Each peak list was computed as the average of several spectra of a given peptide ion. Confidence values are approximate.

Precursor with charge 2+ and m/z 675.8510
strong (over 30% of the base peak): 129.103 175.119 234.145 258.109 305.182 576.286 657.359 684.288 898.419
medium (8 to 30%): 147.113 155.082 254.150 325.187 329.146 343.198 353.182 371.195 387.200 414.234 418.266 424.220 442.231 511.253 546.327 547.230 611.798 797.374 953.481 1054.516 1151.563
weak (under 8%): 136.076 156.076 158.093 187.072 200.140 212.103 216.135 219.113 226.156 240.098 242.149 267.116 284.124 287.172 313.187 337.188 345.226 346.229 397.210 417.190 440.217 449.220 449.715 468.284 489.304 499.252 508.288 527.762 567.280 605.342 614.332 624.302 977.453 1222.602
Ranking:
1. KAPGVTLHC[Carbamidomethyl]PDR 99%
Cleavages seen: 10 of 11
Protein's organism: Escherichia coli
Order not shown by the fragments: P10-D11
Annotation: y1-NH3 = 158.093; y1 = 175.119; b2 = 200.140; PGV internal = 254.150; APGV internal = 325.187; b4-NH3 = 337.188; y3 = 387.200; y7++ = 449.715; PGVTL internal = 468.284; y8++ = 499.252; y9++ = 527.762; y4 = 547.230; y10-H2O++ = 567.280; y10++ = 576.286; PGVTLH internal = 605.342; y5 = 684.288; y6 = 797.374; y7 = 898.419; y9 = 1054.516; y10 = 1151.563; y11 = 1222.602

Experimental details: Sampled organism(s): Escherichia coli. Fragmentation = HCD.